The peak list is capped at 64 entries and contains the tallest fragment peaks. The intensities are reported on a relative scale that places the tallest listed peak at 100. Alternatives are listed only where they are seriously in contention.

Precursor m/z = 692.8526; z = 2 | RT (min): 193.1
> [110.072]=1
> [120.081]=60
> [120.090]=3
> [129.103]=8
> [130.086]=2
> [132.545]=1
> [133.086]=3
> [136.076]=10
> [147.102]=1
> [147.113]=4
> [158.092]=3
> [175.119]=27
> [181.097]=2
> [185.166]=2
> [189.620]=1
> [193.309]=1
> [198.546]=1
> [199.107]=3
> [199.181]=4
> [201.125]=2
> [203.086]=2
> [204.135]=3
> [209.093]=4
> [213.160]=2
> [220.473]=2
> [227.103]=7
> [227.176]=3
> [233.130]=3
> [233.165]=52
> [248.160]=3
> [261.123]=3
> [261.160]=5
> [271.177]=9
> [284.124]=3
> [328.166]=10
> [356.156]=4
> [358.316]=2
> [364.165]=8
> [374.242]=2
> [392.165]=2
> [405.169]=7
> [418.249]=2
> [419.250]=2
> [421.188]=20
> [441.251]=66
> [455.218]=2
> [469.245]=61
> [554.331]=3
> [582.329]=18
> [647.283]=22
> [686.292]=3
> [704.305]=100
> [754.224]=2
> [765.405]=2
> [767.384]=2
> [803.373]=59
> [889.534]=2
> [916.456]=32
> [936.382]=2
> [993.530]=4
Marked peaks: y7 (704.305), a4 (441.251), b4 (469.245), imm. F (120.081), y8 (803.373), int(FI-CO) (233.165), y9 (916.456), y6 (647.283), y4 (421.188), b5 (582.329), a3 (328.166), y1-H2O (129.103), y3 (364.165), int(PE) (227.103), int(FI) (261.160), b2 (209.093), y1 (147.113), int(IL-CO) (199.181), a5 (554.331), y2 (204.135), y7-H2O (686.292), int(IL) (227.176), int(GPE) (284.124), int(PE-CO) (199.107), int(LV-CO) (185.166), int(FIL) (374.242), a2 (181.097), int(LV) (213.160), y1-NH3 (130.086)
Potential peptides:
1) (-17.03)-QPFILVGPEGC(+57.02)GK | 99%
Modifications: cyclisation to pyroglutamate on the N-terminus and carbamidomethylation on C11 | Calculated mass: 1383.6857 Da | Matched intensity: 83% | From protein: Cytoplasmic dynein 2 heavy chain 1 (DYNC2H1, Q8NCM8) | Position in protein: 2285-2297 | Protein's organism: Homo sapiens | Precursor neutral mass: 1383.691 Da | Stretches of unproven order: Q1-P2, F3-I4, P8-E9

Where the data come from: The sample was prepared from Homo sapiens. The sample: strain: HEK293T; material: cells; method: Q Exactive, data-dependent MS/MS. enzyme=trypsin. Precursors were fragmented using HCD.